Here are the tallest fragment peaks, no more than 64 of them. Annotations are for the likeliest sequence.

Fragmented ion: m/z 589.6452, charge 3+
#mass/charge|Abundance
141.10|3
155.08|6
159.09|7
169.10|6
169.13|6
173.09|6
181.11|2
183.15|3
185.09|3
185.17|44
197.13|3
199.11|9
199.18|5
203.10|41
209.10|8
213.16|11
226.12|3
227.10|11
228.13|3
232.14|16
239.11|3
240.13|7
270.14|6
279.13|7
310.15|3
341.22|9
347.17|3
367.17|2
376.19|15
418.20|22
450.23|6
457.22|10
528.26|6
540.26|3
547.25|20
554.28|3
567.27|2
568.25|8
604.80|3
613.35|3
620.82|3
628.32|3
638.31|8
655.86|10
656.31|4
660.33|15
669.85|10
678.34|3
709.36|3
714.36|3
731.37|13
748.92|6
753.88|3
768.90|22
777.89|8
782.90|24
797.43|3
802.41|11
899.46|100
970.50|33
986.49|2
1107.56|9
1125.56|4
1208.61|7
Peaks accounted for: 899.46 (y9+), 185.17 (a2+), 970.50 (y10+), 418.20 (y4+), 547.25 (y5+), 232.14 (y2+), 660.33 (y6+), 731.37 (y7+), 802.41 (y8+), 213.16 (b2+), 457.22 (int. AFTH), 341.22 (b3+), 1107.56 (y11+), 209.10 (int. HA), 777.89 (y15++), 1208.61 (y12+), 240.13 (int. APA), 169.10 (int. AP), 450.23 (y9++), 604.80 (y12++), 239.11 (int. TH), 347.17 (y3+), 310.15 (int. THA), 228.13 (int. VQ), 141.10 (int. AP-CO), 554.28 (y11++), 678.34 (y13++), 797.43 (b7+), 181.11 (int. HA-CO)
Match: LVQAFTHAPAALEADRG (99%)
Elemental formula: C78H123N23O24
Monoisotopic mass: 1765.9111 Da
Precursor error: +1.5 ppm
Bonds covered: 14 of 16
Protein match: Activator of 90 kDa heat shock protein ATPase homolog 1 (Ahsa1, Q8BK64)

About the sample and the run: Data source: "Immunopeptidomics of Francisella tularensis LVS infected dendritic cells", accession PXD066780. No protease digestion was performed before the peptides were measured. MS used: Q Exactive.